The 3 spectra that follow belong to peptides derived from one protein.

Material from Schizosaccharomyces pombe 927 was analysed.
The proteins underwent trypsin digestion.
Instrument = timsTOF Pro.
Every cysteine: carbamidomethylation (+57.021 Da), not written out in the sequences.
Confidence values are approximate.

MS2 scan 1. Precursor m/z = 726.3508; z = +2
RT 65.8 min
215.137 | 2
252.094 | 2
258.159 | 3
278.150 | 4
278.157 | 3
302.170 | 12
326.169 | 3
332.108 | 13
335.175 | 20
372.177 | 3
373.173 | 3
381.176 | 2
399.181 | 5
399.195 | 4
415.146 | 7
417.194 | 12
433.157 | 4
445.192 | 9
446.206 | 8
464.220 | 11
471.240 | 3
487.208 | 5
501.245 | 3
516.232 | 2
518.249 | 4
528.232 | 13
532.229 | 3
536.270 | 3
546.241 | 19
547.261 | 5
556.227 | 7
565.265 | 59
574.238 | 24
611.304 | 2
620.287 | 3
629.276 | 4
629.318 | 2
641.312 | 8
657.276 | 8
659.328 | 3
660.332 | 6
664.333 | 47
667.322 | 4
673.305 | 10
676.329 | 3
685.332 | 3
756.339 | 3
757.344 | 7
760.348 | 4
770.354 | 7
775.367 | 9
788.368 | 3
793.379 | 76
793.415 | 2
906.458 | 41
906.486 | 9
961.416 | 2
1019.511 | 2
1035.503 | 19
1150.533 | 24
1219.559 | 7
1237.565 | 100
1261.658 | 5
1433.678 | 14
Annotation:
1237.565 → y11+
793.379 → y7+
565.265 → y5+
664.333 → y6+
906.458 → y8+
1150.533 → y10+
335.175 → y3+
1035.503 → y9+
546.241 → b5+
332.108 → internal-SDE
528.232 → b5-H2O+
417.194 → b4+
302.170 → b3+
464.220 → y4+
445.192 → internal-ISDE
775.367 → y7-H2O+
446.206 → y4-H2O+
641.312 → b6-H2O+
1219.559 → y11-H2O+
770.354 → b7-H2O+
547.261 → y5-H2O+
399.181 → b4-H2O+
518.249 → y9++
667.322 → y12-NH3++
278.150 → y2+
659.328 → b6+
372.177 → internal-ELE
788.368 → b7+
215.137 → b2+
Top hit: TISDELEVTEGMK
How sure: confident

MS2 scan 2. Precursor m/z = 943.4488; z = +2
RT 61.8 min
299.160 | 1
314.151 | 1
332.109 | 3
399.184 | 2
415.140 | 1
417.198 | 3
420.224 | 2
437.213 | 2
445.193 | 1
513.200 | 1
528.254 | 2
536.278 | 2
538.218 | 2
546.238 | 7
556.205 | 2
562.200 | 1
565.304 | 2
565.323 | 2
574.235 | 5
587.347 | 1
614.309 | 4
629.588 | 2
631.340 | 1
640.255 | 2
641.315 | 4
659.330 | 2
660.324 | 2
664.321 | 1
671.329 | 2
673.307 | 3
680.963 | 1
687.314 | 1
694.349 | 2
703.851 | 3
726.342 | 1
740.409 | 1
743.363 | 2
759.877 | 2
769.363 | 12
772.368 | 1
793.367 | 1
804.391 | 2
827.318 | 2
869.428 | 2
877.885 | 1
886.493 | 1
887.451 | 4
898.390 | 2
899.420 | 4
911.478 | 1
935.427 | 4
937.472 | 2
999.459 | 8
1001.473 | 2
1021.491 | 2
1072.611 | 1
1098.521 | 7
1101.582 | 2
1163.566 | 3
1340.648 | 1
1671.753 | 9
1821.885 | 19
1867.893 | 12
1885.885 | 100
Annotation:
1885.885 → prec+
769.363 → y6+
1671.753 → y14+
999.459 → y8+
1098.521 → y9+
546.238 → b5+
641.315 → b6-H2O+
417.198 → b4+
332.109 → internal-SDE
1163.566 → y10-CH4SO+
565.304 → y4+
869.428 → b8-H2O+
437.213 → y3+
399.184 → b4-H2O+
659.330 → b6+
445.193 → internal-ISDE
726.342 → y12-H2O++
1340.648 → y11+
Top hit: TISDELEVTEGM(+15.99)KFDR
How sure: confident

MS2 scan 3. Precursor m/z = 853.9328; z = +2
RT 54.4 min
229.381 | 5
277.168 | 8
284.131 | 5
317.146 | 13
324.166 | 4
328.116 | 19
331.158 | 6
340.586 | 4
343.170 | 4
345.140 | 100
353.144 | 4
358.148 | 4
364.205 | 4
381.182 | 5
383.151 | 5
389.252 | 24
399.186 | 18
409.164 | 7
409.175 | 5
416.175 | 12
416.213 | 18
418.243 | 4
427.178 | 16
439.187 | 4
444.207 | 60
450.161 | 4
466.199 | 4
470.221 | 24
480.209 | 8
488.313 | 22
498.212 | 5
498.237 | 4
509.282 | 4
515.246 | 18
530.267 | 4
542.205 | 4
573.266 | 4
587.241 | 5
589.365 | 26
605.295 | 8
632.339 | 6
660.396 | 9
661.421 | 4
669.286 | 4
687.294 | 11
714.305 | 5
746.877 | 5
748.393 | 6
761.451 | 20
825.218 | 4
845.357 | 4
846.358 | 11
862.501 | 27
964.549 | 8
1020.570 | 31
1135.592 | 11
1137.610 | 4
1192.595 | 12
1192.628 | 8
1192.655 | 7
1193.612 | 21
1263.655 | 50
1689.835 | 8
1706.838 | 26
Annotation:
345.140 → b3+
444.207 → b4+
1263.655 → y13+
1020.570 → y10+
862.501 → y8+
589.365 → y5+
389.252 → y3+
488.313 → y4+
761.451 → y7+
328.116 → b3-NH3+
416.213 → a4+
515.246 → b5+
427.178 → b4-NH3+
317.146 → a3+
687.294 → b7+
1135.592 → y11+
660.396 → y6+
1192.628 → y12+
632.339 → y13++
498.212 → b5-NH3+
845.357 → b9+
669.286 → b7-H2O+
Top hit: TNEVAGDGTTTATVLTR
How sure: confident

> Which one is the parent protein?
Heat shock protein 60, mitochondrial (hsp60, Q09864).

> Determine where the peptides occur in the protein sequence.
TNEVAGDGTTTATVLTR (112-128), TISDELEVTEGMK (213-225), TISDELEVTEGMKFDR (213-228).

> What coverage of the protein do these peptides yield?
33 of 582 residues; coverage 6%.